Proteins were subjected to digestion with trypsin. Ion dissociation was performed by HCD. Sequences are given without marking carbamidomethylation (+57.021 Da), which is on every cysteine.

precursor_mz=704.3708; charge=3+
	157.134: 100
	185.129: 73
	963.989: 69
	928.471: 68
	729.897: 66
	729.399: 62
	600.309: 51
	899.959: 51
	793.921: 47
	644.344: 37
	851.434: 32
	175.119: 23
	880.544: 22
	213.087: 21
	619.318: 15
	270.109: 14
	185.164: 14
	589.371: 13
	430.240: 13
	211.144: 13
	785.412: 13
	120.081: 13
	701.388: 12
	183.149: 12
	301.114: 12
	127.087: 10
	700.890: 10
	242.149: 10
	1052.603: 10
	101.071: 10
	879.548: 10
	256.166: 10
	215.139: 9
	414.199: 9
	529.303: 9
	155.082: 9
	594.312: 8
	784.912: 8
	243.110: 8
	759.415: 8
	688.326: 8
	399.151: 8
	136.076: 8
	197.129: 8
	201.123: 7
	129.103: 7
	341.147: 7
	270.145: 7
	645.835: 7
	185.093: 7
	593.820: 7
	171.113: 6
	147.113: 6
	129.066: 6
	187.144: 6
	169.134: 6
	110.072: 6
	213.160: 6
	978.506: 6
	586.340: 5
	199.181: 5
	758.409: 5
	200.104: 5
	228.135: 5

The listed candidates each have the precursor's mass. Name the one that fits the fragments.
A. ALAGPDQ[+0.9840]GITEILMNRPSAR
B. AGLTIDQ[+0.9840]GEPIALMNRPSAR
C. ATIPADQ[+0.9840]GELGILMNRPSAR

ALAGPDQ[+0.9840]GITEILMNRPSAR, option A.

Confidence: 0.99
Peak labels: [(157.134, "a(2)"), (185.129, "b(2)"), (963.989, "y(18)^2"), (928.471, "y(17)^2"), (729.897, "y(13)^2 isotope"), (729.399, "y(13)^2"), (899.959, "y(16)^2"), (793.921, "y(14)^2"), (644.344, "y(11)^2"), (851.434, "y(15)^2"), (175.119, "y(1)"), (213.087, "int(PD)"), (619.318, "y(17)^3"), (270.109, "int(GPD)"), (430.240, "y(4)"), (785.412, "y(14)-NH3^2"), (701.388, "y(12)^2 isotope"), (127.087, "int(GP-CO)"), (700.890, "y(12)^2"), (242.149, "int(LAG)"), (101.071, "int(AG-CO)"), (256.166, "b(3)"), (215.139, "int(IT)"), (529.303, "y(9)^2"), (155.082, "int(GP)"), (784.912, "y(14)-H2O^2"), (399.151, "int(GPDQ[+0.9840])"), (197.129, "int(IT-H2O)"), (341.147, "int(AGPD)"), (185.093, "int(PS)"), (593.820, "y(10)^2"), (171.113, "int(GI)"), (129.066, "int(AG)"), (187.144, "int(IT-CO)"), (586.340, "y(5)")]